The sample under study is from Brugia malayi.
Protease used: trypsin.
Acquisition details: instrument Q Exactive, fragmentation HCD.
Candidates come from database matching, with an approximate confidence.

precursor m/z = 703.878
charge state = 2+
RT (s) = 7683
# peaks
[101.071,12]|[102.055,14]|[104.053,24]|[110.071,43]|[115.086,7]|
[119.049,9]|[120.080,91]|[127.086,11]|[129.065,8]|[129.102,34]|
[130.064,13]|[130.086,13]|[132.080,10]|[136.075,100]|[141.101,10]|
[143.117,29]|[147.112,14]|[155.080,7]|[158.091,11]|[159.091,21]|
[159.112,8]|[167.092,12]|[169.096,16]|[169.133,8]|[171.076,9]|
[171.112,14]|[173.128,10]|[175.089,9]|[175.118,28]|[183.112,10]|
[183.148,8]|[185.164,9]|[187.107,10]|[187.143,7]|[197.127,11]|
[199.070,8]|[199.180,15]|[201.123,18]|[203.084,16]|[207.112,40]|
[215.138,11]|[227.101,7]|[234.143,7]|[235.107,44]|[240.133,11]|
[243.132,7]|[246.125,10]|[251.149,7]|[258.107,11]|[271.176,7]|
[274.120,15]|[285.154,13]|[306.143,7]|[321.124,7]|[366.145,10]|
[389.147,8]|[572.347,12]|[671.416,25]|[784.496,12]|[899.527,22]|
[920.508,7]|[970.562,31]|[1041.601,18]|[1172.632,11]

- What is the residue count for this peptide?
  13 amino acid residues.

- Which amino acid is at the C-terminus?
  Arginine, i.e. R.

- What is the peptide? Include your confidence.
  YAMAADIVNAVLR, secure

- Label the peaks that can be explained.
  imm M = 104.053 | imm Y = 136.075 | y_1-17 = 158.091 | y_1 = 175.118 | a_2 = 207.112 | b_2 = 235.107 | int. AAD = 258.107 | y_2-17 = 271.176 | int. AMA = 274.120 | int. VNA = 285.154 | b_3 = 366.145 | int. MAAD = 389.147 | y_5 = 572.347 | y_6 = 671.416 | y_7 = 784.496 | y_8 = 899.527 | y_9 = 970.562 | y_10 = 1041.601 | y_11 = 1172.632

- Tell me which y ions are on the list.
  y1, y5, y6, y7, y8, y9, y10 and y11.

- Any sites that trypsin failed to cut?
  None present.